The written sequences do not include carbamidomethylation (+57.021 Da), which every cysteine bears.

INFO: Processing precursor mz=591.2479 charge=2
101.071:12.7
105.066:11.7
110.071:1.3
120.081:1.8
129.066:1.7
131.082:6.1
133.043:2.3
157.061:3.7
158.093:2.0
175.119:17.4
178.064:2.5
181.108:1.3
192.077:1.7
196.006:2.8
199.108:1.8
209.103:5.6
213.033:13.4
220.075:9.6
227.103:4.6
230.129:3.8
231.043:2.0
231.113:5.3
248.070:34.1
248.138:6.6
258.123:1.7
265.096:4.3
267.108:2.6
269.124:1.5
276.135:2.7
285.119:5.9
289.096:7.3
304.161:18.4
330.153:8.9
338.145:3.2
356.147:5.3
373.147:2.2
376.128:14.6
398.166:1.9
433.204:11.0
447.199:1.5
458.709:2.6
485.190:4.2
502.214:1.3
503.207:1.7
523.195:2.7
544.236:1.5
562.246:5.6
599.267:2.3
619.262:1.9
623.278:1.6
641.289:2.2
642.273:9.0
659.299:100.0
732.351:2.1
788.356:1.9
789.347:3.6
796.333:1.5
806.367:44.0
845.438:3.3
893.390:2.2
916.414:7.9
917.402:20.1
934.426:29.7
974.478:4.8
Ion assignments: 175.119 = y1+, 304.161 = y2+, 433.204 = y3+, 562.246 = y4+, 659.299 = y5+, 330.153 = y5++, 806.367 = y6+, 934.426 = y7+, 248.070 = b2+, 376.128 = b3+, 523.195 = b4+, 158.093 = y1-NH3+, 544.236 = y4-H2O+, 641.289 = y5-H2O+, 642.273 = y5-NH3+, 788.356 = y6-H2O+, 789.347 = y6-NH3+, 916.414 = y7-H2O+, 917.402 = y7-NH3+, 458.709 = y7-H2O++, 220.075 = a2+, 199.108 = int. PE-CO, 227.103 = int. PE, 248.138 = int. QF-CO, 276.135 = int. QF, 289.096 = int. CQ, 356.147 = int. PEE, 485.190 = int. PEEE, 101.071 = Q immonium, 120.081 = F immonium, 133.043 = C(cam) immonium
Potential peptides:
#1 SCQFPEEER, probability 99%
Modifications: only the fixed ones
Calculated mass: 1180.4819 Da
Mass error: -0.5 ppm
Intensity explained: 78%
Neutral mass: 1180.481 Da

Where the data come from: Sample conditions: run type: standard. These are HCD spectra. Source: synthetic peptides.